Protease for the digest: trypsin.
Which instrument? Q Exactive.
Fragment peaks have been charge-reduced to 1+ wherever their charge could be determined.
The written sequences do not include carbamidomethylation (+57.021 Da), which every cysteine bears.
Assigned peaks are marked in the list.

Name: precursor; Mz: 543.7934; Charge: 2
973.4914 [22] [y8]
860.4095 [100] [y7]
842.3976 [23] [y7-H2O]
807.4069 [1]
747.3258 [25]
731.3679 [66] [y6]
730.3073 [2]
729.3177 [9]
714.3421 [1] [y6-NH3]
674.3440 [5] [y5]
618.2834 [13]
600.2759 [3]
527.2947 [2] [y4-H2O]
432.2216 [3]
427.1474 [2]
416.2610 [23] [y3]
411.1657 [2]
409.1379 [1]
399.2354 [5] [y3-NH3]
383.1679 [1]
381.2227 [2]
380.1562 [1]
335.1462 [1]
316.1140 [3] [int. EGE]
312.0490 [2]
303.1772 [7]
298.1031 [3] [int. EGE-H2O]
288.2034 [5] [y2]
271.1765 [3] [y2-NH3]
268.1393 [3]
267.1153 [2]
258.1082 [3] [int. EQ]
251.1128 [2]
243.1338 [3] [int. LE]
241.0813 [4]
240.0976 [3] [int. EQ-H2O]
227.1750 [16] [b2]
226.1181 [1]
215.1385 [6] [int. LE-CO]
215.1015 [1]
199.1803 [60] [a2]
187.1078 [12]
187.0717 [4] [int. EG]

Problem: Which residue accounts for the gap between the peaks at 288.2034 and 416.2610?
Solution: Here the gap is 128.0576, a match for glutamine (Q) with its residue mass of 128.0586.

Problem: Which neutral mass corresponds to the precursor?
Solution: By the relation M = (m/z − 1.00728) × 2, M is 1085.572 Da.

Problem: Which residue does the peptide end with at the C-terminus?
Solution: Leucine or isoleucine [L/I].

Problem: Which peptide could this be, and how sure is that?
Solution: LLEGEEQRL
Confidence: 99%

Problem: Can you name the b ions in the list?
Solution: b2.